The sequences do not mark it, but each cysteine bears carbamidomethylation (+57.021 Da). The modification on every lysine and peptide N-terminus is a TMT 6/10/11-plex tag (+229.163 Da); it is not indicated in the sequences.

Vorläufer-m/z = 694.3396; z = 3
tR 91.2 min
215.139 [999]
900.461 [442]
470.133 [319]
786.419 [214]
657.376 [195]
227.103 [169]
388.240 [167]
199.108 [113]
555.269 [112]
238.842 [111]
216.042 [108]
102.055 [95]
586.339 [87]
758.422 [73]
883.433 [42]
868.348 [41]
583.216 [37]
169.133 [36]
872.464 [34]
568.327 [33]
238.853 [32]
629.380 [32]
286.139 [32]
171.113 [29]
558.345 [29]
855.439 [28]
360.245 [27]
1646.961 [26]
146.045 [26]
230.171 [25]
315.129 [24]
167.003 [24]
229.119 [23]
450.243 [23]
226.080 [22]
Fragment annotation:
- y2, 215.139
- b2, 388.240
- b4, 586.339
- b5, 657.376
- b6, 786.419
- b7, 900.461
- b4-H2O, 568.327
- b7-NH3, 883.433
- a2, 360.245
- a4, 558.345
- a5, 629.380
- a6, 758.422
- a7, 872.464
- int LG, 171.113
- int TP, 199.108
- int PE, 227.103
- int LD, 229.119
- int GLD, 286.139
- int AEN, 315.129
- int PEY(ph), 470.133
- int PEY(ph)L, 583.216
- imm E, 102.055
- imm Y(ph), 216.042
- whole tag, 230.171
Rank 1: GTPTAENPEY(ph)LGLDVPV
Reliability: 90%
Calculated mass: 2079.9969 Da
Error: +0.1 ppm
Bonds covered: 6 of 16
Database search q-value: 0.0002
From protein: Receptor tyrosine-protein kinase erbB-2 (ERBB2, P04626)
Location: 1239-1255
Precursor neutral mass: 2079.997 Da

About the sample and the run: The sample comes from Homo sapiens. Sample conditions: material: epithelial cells; health: HER2-positive breast cancer; extract: phosphotyrosine immunoprecipitation and IMAC phosphopeptide enrichment. enzyme=trypsin. Which instrument and fragmentation? Q Exactive and HCD.